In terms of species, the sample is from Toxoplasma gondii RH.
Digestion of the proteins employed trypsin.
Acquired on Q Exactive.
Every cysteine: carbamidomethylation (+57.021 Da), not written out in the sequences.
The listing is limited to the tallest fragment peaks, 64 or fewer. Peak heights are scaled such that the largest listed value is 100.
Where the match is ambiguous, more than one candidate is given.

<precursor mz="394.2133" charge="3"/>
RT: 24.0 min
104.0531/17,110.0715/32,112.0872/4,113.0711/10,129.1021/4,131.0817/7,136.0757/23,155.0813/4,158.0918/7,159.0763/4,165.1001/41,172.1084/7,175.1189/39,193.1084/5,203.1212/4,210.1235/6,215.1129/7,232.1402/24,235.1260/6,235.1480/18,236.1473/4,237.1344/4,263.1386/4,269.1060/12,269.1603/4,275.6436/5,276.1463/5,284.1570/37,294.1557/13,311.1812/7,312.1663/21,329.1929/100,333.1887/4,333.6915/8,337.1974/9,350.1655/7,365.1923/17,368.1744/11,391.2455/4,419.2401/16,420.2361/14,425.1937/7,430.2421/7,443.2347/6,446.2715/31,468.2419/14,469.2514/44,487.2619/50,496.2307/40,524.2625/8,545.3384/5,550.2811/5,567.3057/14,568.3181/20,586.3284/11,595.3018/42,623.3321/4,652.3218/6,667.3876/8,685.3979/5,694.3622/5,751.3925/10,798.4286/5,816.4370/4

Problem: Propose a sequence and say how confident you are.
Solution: AGVHMVVGTPGR (confidence 0.99)

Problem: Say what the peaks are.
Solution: 104.05 = Imm-M | 110.07 = Imm-H | 112.09 = Imm-R-NH3 | 131.08 = int(GT-CO) | 155.08 = int(PG) | 158.09 = y1-NH3 | 159.08 = int(GT) | 165.10 = y3++ | 175.12 = y1 | 210.12 = b3-H2O | 215.11 = y2-NH3 | 232.14 = y2 | 235.13 = y5-H2O++ | 237.13 = int(VH) | 269.11 = int(HM) | 294.16 = int(GVH) | 311.18 = y3-H2O | 312.17 = y3-NH3 | 329.19 = y3 | 337.20 = a4 | 365.19 = b4 | 368.17 = int(VHM) | 425.19 = int(GVHM) | 430.24 = y4 | 468.24 = a5 | 469.25 = y5-H2O | 487.26 = y5 | 496.23 = b5 | 567.31 = a6 | 568.32 = y6-H2O | 586.33 = y6 | 595.30 = b6 | 667.39 = y7-H2O | 685.40 = y7 | 751.39 = b8 | 798.43 = y8-H2O | 816.44 = y8

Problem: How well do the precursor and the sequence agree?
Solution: The expected m/z is 394.2134, making the error -0.2 ppm.